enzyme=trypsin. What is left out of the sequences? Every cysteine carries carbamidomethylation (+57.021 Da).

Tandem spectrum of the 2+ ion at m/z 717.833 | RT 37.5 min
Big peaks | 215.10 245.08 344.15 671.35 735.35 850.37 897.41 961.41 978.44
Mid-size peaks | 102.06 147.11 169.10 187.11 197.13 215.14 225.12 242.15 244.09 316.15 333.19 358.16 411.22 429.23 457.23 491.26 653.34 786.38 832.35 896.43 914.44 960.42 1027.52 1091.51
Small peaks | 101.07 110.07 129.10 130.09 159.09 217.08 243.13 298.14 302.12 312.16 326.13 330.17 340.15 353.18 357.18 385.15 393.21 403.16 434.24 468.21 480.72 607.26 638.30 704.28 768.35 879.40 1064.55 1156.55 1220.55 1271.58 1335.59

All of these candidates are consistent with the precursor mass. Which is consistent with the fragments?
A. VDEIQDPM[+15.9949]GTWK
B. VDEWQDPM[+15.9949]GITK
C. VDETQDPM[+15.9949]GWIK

Candidate A. Matched fragment ions of the b and y series: 13 for A, 6 for B and 6 for C.

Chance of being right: 99%
Peak assignments: imm(E) = 102.06; y1-H2O = 129.10; y1-NH3 = 130.09; y1 = 147.11; imm(W) = 159.09; a2 = 187.11; b2 = 215.10; int EI-CO = 215.14; int DE-CO = 217.08; int EI-H2O = 225.12; int IQ = 242.15; int EI = 243.13; int QD = 244.09; int DE = 245.08; int PM[+15.9949]G = 302.12; a3 = 316.15; b3-H2O = 326.13; y2 = 333.19; int DEI-H2O = 340.15; b3 = 344.15; int IQD = 357.18; int DEI = 358.16; int PM[+15.9949]GT = 403.16; a4 = 429.23; y3 = 434.24; b4 = 457.23; y8-H2O++ = 480.72; y4 = 491.26; y5 = 638.30; y6-CH4SO = 671.35; y6 = 735.35; y7-CH4SO = 786.38; y7 = 850.37; y8-CH4SO = 914.44; y8-H2O = 960.42; y8-NH3 = 961.41; y8 = 978.44; y9-CH4SO = 1027.52; y9 = 1091.51; y11 = 1335.59